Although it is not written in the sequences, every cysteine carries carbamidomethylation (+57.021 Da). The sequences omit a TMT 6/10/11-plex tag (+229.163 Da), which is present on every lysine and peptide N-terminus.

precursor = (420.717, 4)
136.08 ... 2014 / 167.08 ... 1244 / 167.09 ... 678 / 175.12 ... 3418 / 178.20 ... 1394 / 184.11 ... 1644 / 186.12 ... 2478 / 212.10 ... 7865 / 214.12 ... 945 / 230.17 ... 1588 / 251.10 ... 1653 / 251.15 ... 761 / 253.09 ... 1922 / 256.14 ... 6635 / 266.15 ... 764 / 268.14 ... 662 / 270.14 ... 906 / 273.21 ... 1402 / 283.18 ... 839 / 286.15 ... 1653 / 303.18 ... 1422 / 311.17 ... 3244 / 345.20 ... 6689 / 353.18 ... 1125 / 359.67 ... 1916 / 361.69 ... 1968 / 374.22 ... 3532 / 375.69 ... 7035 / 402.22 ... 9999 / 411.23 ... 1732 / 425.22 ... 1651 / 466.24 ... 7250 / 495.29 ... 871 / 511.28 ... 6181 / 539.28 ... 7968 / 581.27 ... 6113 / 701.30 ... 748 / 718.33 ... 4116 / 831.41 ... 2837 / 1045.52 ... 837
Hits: {"DGHPNVLHDYQR": 0.99}
Modified residues: only the fixed ones | Formula: C70[13C]4H111N22[15N]O22 | Calculated monoisotopic mass: 1678.8379 Da | Intensity explained: 81% | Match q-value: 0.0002 | Source protein: Huntingtin-interacting protein 1-related protein (Hip1r, Q9JKY5) | Position in protein: 96-107
Peak annotations:
* 136.08 = imm(Y)
* 175.12 = y1
* 184.11 = int. PN-CO
* 186.12 = int. NV-CO
* 212.10 = int. PN
* 214.12 = int. NV
* 230.17 = whole tag
* 251.15 = int. LH
* 253.09 = int. HD
* 270.14 = b3^2
* 286.15 = y2-NH3
* 303.18 = y2
* 311.17 = int. PNV
* 345.20 = b1
* 359.67 = y5^2
* 374.22 = a2
* 375.69 = b5^2
* 402.22 = b2
* 425.22 = b6^2
* 466.24 = y3
* 511.28 = a3
* 539.28 = b3
* 581.27 = y4
* 701.30 = y5-NH3
* 718.33 = y5
* 831.41 = y6

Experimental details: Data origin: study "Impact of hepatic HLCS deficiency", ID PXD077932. Taxonomy: Mus musculus. Experimental condition: run type: fraction series; material: liver; genotype: Hlcs floxed; time: 24 h fasted; tmt mix: eGFP-injected control and iCre-injected Hlcs liver knockout; fraction: 24. The peptides result from digestion with trypsin. Acquisition: HCD on Orbitrap Fusion Lumos.